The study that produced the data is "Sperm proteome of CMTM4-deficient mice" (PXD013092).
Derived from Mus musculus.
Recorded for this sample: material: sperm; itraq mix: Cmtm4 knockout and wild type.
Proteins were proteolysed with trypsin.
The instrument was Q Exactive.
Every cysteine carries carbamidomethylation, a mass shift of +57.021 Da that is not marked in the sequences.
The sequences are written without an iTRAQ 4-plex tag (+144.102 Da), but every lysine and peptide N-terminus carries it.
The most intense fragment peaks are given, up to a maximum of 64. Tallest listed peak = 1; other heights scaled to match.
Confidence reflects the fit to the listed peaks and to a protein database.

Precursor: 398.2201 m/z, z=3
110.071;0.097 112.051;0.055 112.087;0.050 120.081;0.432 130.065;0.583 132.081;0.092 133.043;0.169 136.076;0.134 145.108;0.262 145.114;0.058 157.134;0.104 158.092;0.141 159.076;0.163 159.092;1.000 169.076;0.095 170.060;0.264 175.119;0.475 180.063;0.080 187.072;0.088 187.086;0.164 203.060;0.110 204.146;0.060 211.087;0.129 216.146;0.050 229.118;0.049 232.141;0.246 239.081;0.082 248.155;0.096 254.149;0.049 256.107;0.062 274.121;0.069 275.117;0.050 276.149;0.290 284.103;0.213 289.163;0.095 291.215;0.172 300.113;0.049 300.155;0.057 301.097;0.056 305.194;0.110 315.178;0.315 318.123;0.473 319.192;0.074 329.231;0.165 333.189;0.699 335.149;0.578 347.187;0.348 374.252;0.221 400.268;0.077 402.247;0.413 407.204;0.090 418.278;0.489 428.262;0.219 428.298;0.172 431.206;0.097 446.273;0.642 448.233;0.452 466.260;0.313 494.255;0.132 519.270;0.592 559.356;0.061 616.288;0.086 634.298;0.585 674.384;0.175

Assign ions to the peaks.
175.12 is y1+ +R, 335.15 is y2+ +C, 448.23 is y3+ +L, 519.27 is y4+ +A, 634.30 is y5+ +D, 232.14 is b1+ +S, 333.19 is b2+ +T, 446.27 is b3+ +L, 559.36 is b4+ +I, 674.38 is b5+ +D, 158.09 is y1-NH3+, 318.12 is y2-NH3+, 431.21 is y3-NH3+, 616.29 is y5-H2O+, 315.18 is b2-H2O+, 428.26 is b3-H2O+, 204.15 is a1+, 305.19 is a2+, 418.28 is a3+, 159.08 is internal DA-CO, 187.07 is internal DA, 229.12 is internal ID, 274.12 is internal LC, 300.16 is internal IDA, 112.09 is R-NH3 immonium, 133.04 is C(cam) immonium, 145.11 is cleaved tag

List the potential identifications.
STLIDALCR
Confidence in the match: 0.99

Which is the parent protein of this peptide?
Tripeptidyl-peptidase 2 (Tpp2, Q64514), residues 1131 to 1139.

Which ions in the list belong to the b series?
b1, b2, b3, b4 and b5.

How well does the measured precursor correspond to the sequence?
Calc. m/z 398.2207, error -1.6 ppm.

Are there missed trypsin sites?
It has none.